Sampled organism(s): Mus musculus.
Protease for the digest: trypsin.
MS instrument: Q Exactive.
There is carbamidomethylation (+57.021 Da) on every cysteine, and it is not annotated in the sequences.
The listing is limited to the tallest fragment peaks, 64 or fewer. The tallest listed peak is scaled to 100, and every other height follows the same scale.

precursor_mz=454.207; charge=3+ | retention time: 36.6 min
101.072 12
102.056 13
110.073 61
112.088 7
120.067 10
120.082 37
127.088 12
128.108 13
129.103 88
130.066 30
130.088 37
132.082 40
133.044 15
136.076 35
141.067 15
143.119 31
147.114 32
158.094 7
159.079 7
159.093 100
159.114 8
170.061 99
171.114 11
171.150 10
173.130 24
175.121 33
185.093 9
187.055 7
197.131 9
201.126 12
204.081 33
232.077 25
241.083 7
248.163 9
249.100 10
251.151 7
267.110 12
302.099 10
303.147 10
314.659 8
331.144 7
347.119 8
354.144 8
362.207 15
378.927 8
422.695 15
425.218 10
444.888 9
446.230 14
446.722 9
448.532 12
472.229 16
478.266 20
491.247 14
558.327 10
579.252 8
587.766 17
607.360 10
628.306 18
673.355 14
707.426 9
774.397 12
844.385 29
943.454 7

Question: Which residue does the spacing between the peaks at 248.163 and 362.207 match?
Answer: Gap of 114.044 observed, consistent with residue mass 114.043 for asparagine (N).

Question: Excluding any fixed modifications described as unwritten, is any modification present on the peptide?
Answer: Modifications to report: none.

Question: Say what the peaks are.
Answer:
  147.114 y1 +K
  248.163 y2 +T
  362.207 y3 +N
  491.247 y4 +E
  628.306 y5 +H
  314.659 y5++
  844.385 y7 +SE
  422.695 y7++
  943.454 y8 +V
  472.229 y8++
  587.766 y10++ +CA
  347.119 b2 +WC
  129.103 y1-H2O
  130.088 y1-NH3
  579.252 y10-NH3++
  448.532 precursor-NH3+++
  331.144 int(CAV)
  354.144 int(SEH)
  102.056 imm E
  110.073 imm H
  133.044 imm C(cam)
  159.093 imm W

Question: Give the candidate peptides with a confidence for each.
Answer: WCAVSEHENTK, secure, 99%

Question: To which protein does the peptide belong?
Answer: Serotransferrin (Tf, Q921I1), residues 27 to 37 (shared; other genes: 1).

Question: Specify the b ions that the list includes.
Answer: b2.

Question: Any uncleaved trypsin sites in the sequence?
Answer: There are none.

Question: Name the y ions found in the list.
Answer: y1, y2, y3, y4, y5, y7, y8 and y10.